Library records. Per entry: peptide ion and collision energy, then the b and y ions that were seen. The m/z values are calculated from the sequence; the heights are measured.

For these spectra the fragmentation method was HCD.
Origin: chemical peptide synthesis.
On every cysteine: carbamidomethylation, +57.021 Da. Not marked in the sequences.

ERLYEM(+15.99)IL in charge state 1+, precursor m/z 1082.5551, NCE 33
286.151 32 b2
392.221 8 y3
399.235 14 b3
562.298 19 b4
691.341 100 b5
838.376 9 b6
951.460 14 b7
953.512 26 y7

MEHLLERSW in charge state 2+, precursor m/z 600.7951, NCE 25
205.097 3 y1
261.090 5 b2
292.129 3 y2
398.149 32 b3
448.230 7 y3
455.234 5 b7²⁺
470.754 100 y7²⁺
498.750 8 b8²⁺
511.233 18 b4
535.275 10 y8²⁺
577.273 16 y4
624.317 9 b5
690.357 44 y5
753.360 4 b6
803.441 36 y6
909.461 2 b7
940.500 15 y7
996.493 2 b8
1069.542 3 y8

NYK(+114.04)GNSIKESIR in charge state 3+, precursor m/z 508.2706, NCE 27
175.119 3 y1
278.114 6 b2
316.690 5 y5²⁺
373.232 1 y6²⁺
375.235 5 y3
416.748 3 y7²⁺
473.769 3 y8²⁺
502.280 91 y9²⁺
504.278 14 y4
520.251 10 b3
623.349 100 y10²⁺
632.373 15 y5
704.881 30 y11²⁺
745.457 1 y6
778.348 2 b6
832.489 1 y7
891.432 1 b7
1003.553 2 y9

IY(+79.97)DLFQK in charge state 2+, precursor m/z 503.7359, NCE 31
147.113 62 y1
275.171 19 y2
357.121 50 b2
422.240 23 y3
472.148 100 b3
535.324 18 y4
585.232 44 b4
650.351 69 y5
732.300 8 b5
893.380 90 y6

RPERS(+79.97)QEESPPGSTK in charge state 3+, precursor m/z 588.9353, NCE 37
147.113 100 y1
248.160 70 y2
254.161 84 b2
270.156 16 b4²⁺
335.193 29 y3
383.204 13 b3
392.214 12 y4
482.206 24 b7²⁺
489.267 40 y5
546.727 41 b8²⁺
586.320 87 y6
590.243 55 b9²⁺
638.770 18 b10²⁺
673.352 31 y7
715.807 39 b12²⁺
802.394 28 y8
931.437 19 y9

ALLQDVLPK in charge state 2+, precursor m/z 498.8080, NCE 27
147.113 3 y1
185.128 56 b2
244.166 39 y2
298.213 9 b3
350.205 2 y6²⁺
357.250 10 y3
406.747 45 y7²⁺
426.271 1 b4
456.318 7 y4
463.289 7 y8²⁺
571.345 30 y5
640.366 4 b6
699.404 63 y6
753.451 3 b7
812.488 100 y7
925.572 2 y8

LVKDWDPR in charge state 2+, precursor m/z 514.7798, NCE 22
213.160 2 b2
272.172 100 y2
408.704 8 y6²⁺
456.282 2 b4
573.278 2 y4
688.305 4 y5
757.388 74 b6
816.400 5 y6

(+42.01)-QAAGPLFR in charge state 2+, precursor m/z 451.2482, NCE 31
175.119 16 y1
242.114 27 b2
266.666 8 y4²⁺
295.176 4 y5²⁺
313.151 4 b3
322.187 4 y2
330.695 2 y6²⁺
370.172 1 b4
435.271 3 y3
532.324 19 y4
589.346 50 y5
660.383 39 y6
731.420 100 y7

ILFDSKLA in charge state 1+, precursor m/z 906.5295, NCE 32
203.139 6 y2
227.175 100 b2
331.234 35 y3
374.244 17 b3
418.266 30 y4
489.271 35 b4
533.293 19 y5
576.303 27 b5
680.361 21 y6
704.398 59 b6
793.445 7 y7
817.482 90 b7

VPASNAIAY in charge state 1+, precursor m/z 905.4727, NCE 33
182.081 2 y1
197.128 15 b2
253.118 4 y2
268.166 12 b3
355.198 12 b4
366.202 1 y3
469.241 22 b5
540.278 100 b6
653.362 30 b7
724.399 11 b8
806.404 8 y8